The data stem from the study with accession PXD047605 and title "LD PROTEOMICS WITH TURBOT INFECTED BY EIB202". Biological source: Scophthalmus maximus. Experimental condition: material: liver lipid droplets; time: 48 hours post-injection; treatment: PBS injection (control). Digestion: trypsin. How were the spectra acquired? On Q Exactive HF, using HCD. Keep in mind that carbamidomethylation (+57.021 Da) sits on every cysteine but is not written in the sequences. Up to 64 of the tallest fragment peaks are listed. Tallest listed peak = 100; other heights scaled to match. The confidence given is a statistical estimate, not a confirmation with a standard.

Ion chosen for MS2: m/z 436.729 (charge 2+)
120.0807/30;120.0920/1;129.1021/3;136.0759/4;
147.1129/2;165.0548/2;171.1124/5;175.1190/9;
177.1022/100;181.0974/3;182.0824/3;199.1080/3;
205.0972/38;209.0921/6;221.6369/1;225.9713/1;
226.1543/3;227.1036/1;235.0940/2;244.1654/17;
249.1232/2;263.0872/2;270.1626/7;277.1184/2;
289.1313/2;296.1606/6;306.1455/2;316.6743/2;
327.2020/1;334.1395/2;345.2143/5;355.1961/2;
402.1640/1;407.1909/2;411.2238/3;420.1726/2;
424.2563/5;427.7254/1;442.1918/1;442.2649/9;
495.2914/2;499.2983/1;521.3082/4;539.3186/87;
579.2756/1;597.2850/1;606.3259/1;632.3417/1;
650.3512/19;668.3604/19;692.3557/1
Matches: {"GFEPPTPK": "very high"}
Mods: none
Measured neutral mass: 871.443 Da
Stretches of unproven order: G1-F2
Fragment assignments: 120.0807 immonium F; 129.1021 y(1)-H2O; 147.1129 y(1); 171.1124 internal PT-CO; 177.1022 a(2); 181.0974 internal PT-H2O; 199.1080 internal PT; 205.0972 b(2); 209.0921 internal EP-H2O; 221.6369 y(4)^2; 226.1543 y(2)-H2O; 227.1036 internal EP; 244.1654 y(2); 249.1232 internal FE-CO; 270.1626 y(5)^2; 277.1184 internal FE; 296.1606 internal PPT; 306.1455 a(3); 327.2020 y(3)-H2O; 334.1395 b(3); 345.2143 y(3); 424.2563 y(4)-H2O; 427.7254 precursor-H2O^2; 442.2649 y(4); 521.3082 y(5)-H2O; 539.3186 y(5); 650.3512 y(6)-H2O; 668.3604 y(6)